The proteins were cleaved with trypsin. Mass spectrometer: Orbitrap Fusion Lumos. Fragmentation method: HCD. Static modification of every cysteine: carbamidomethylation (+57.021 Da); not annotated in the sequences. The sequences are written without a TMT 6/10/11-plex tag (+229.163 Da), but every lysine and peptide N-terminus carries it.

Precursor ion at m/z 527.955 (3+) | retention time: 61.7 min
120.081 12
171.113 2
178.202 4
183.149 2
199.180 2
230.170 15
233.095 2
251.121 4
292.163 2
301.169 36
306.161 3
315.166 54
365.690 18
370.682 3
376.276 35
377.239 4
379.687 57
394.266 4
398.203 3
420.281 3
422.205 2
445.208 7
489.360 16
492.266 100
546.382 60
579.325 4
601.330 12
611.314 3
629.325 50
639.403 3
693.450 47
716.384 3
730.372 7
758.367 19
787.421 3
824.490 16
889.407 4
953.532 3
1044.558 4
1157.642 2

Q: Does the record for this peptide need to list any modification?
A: No.

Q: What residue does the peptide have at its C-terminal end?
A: K (lysine).

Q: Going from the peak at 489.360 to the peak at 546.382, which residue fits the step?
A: Between the peaks lies a gap of 57.022, matching glycine (G), for which the residue mass is 57.021.

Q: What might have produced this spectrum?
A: FDHEMFGLK, probability 99%

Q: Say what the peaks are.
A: 120.081 (imm. F) | 171.113 (internal GL) | 230.170 (intact tag) | 306.161 (b3-18^2+) | 315.166 (b3^2+) | 370.682 (b4-18^2+) | 376.276 (y1) | 377.239 (b1) | 379.687 (b4^2+) | 445.208 (b5^2+) | 489.360 (y2) | 492.266 (b2) | 546.382 (y3) | 601.330 (a3) | 611.314 (b3-18) | 629.325 (b3) | 693.450 (y4) | 730.372 (a4) | 758.367 (b4) | 824.490 (y5) | 889.407 (b5) | 953.532 (y6)

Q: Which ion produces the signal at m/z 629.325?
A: Ion: b3. m/z: 629.325. Corresponds to the first 3 residues (FDH), charge 1+.

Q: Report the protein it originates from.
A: Flavin-containing monooxygenase 5 (Fmo5, P97872), residues 265 to 273.

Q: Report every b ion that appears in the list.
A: b1, b2, b3, b4 and b5.

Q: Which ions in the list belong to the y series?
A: y1, y2, y3, y4, y5 and y6.